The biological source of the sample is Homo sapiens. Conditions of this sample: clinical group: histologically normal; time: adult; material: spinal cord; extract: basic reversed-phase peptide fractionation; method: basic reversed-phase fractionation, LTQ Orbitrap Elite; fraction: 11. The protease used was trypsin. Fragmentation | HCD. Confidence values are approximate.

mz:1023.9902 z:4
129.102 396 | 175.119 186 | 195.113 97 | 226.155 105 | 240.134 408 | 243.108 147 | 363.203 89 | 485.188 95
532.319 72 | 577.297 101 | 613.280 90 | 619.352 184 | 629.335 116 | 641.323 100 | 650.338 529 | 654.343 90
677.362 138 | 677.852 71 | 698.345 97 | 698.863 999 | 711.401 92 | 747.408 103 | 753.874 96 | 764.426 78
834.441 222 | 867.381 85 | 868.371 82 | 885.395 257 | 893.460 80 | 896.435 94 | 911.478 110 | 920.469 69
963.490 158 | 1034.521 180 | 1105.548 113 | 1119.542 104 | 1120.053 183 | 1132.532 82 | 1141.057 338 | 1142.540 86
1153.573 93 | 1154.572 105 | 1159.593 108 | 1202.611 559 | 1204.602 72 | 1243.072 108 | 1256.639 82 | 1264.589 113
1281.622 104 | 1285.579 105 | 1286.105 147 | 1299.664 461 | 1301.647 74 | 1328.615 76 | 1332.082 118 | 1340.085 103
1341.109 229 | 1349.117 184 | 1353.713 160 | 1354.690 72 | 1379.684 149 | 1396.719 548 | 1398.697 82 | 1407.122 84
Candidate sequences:
* EKPKEVAENQQNQSSDPEEEKGSQPPPAAESQSSLR(cit)R, very high
Modified residues: citrullination on R36; Precursor error: +1.2 ppm; Explained intensity: 70%; Bond coverage: 17 of 36; Order not shown by the fragments: E1-V6, A7-E8, N9-Q10, Q13-D16, P17-Q24, S34-R36
Assigned peaks: y1 +R at 175.119 | y4 +SLR(cit) at 532.319 | y5 +S at 619.352 | y6 +Q at 747.408 | y7 +S at 834.441 | y8 +E at 963.490 | y9 +A at 1034.521 | y10 +A at 1105.548 | y11 +P at 1202.611 | y12 +P at 1299.664 | y12(2+) at 650.338 | y13 +P at 1396.719 | y13(2+) at 698.863 | y21(2+) at 1141.057 | b6 at 711.401 | b8 +AE at 911.478 | b10 +NQ at 1153.573 | b10(2+) at 577.297 | b11 +Q at 1281.622 | b11(2+) at 641.323 | b12(2+) +N at 698.345 | b24(2+) at 1349.117 | y13-17 at 1379.684 | y21-17(2+) at 1132.532 | y25-17(2+) at 1341.109 | b2-18 at 240.134 | b7-18 at 764.426 | b8-18 at 893.460 | b13-17(2+) at 753.874 | PP internal at 195.113 | KP internal at 226.155 | NQ internal at 243.108 | PPPA internal at 363.203 | PEEE internal at 485.188 | PEEEK internal at 613.280 | PKEVAE internal at 654.343 | b10 M+1 at 1154.572